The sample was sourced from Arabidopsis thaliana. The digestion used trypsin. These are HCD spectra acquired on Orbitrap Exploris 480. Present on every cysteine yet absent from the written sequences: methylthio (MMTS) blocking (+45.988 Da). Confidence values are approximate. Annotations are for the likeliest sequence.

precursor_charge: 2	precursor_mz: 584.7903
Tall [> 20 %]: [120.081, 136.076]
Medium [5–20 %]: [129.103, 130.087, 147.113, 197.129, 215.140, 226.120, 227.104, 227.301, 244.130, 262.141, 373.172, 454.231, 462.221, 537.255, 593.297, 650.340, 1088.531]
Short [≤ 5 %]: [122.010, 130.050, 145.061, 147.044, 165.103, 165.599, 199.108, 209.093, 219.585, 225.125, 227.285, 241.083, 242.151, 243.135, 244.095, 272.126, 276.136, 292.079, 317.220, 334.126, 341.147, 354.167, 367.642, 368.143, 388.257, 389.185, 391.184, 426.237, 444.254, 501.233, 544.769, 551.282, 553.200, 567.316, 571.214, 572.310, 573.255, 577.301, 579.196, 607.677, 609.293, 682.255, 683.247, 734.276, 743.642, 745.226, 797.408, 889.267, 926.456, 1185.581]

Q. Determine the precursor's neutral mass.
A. M = (m/z − 1.00728) × 2 = 1167.566 Da.

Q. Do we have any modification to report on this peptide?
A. No, none.

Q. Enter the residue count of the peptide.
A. 10 residues long.

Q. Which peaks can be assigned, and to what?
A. [(147.11, "y1"), (317.22, "y3"), (388.26, "y4"), (537.26, "y5"), (650.34, "y6"), (797.41, "y7"), (926.46, "y8"), (243.14, "b2"), (129.10, "y1-H2O"), (130.09, "y1-NH3"), (225.13, "b2-H2O"), (354.17, "b3-H2O"), (501.23, "b4-H2O"), (215.14, "a2"), (242.15, "internal AAV"), (292.08, "internal CAA"), (334.13, "internal LCA"), (120.08, "immonium F")]

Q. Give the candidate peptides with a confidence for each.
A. {"ELEFLCAAVK": "confident, 99%"}